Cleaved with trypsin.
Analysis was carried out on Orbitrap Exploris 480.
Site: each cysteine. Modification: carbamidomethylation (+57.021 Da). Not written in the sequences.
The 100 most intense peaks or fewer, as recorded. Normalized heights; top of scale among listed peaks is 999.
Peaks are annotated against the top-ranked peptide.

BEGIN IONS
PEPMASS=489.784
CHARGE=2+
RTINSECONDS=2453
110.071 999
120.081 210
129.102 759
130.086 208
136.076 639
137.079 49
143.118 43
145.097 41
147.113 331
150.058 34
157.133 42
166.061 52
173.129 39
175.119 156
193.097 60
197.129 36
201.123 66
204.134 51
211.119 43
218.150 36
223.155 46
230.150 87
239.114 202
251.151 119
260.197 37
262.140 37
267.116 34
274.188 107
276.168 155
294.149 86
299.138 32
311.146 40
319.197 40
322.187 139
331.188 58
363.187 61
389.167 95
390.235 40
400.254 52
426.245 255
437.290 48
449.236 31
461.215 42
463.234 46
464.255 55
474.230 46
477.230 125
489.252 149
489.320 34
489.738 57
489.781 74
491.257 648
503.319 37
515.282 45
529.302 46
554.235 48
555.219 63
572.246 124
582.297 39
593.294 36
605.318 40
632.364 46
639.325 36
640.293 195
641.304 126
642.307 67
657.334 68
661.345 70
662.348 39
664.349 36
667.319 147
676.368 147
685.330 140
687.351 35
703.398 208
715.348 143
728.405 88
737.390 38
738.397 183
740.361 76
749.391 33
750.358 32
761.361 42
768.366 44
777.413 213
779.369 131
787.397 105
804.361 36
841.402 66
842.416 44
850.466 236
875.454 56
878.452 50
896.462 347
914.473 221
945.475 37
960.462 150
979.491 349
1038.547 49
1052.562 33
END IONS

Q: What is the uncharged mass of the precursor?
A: 977.553 Da; that is (m/z − 1.00728) times 2.

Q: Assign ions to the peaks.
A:
120.08  imm F
129.10  y(1)-H2O
130.09  y(1)-NH3
147.11  y(1)
201.12  y(2)-NH3
218.15  y(2)
276.17  b(2)
319.20  y(3)
390.24  y(4)
489.78  precursor 2+
503.32  y(5)
632.36  y(6)
703.40  y(7)
850.47  y(8)

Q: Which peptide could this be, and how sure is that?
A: KFAEIATAK
Chance of being right: 99%
Likely interfering peptide: IHAPAGGGYYNSEK (3+), giving b(2) 251.15, b(3) 322.19, y(3) 363.19, y(4) 477.23, y(5) 640.29, b(8) 661.35